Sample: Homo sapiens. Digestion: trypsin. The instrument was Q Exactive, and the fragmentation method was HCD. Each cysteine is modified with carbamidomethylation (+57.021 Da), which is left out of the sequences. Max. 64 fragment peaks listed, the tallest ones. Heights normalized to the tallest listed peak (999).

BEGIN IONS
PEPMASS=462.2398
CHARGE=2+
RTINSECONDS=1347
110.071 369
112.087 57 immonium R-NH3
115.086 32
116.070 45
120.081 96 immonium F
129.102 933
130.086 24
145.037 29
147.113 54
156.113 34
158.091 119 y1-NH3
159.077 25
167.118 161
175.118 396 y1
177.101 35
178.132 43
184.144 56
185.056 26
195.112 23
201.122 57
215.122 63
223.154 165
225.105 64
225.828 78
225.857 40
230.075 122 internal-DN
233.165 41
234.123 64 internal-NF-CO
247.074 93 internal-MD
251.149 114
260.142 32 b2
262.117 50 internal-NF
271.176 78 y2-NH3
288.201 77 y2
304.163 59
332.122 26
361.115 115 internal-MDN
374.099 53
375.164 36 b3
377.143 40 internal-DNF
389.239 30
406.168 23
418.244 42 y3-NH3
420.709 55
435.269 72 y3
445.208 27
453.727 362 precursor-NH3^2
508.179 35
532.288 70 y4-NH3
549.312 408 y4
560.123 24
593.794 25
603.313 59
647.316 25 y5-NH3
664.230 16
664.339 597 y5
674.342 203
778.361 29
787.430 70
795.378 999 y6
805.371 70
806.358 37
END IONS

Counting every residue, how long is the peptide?
A total of 7 residues.

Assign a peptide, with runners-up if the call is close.
KMDNFLR
ID confidence: secure

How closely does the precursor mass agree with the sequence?
Calculated m/z 462.2420 implies an error of -4.8 ppm.

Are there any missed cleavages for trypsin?
1 missed: after K1.